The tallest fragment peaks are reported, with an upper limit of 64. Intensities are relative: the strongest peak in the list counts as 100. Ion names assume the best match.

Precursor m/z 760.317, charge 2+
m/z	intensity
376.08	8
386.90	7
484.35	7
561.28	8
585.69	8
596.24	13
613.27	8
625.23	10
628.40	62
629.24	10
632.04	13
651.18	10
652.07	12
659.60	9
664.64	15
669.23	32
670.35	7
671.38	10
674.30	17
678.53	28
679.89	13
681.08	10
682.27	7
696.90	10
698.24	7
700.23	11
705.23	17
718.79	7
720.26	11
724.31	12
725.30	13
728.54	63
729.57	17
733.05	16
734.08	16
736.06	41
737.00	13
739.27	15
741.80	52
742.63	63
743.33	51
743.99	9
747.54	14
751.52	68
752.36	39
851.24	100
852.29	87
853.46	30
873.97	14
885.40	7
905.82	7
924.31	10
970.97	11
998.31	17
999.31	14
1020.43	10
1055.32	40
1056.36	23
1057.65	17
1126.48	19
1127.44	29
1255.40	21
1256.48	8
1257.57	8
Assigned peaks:
y5 625.23
y7 +PE 851.24
y8 +M[Oxidation] 998.31
y9 +G 1055.32
y10 +A 1126.48
y11 +E 1255.40
y11(2+) 628.40
b6 669.23
b3-H2O 376.08
b6-H2O 651.18
parent-H2O(2+) 751.52
b6 13C 670.35
y8 13C 999.31
y9 13C 1056.36
y11 13C 1256.48
Candidate sequences:
  YTEAGM[Oxidation]PEEDAYK - 99%
PTMs: oxidation on M6
Calculated monoisotopic mass: 1518.6184 Da
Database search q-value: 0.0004
Source protein: Ketol-acid reductoisomerase, chloroplastic (KP509_25G011700, A0A8T2RQ10)
Neutral mass: 1518.619 Da

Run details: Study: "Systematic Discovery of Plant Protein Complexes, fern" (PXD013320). The analysed material came from Ceratopteris richardii. Sample details: run type: fraction series; material: frond extract; extract: native extract, size exclusion chromatography. The proteins had been digested by trypsin. Data were collected on Orbitrap Fusion. Fragment tolerance: 0.5 m/z.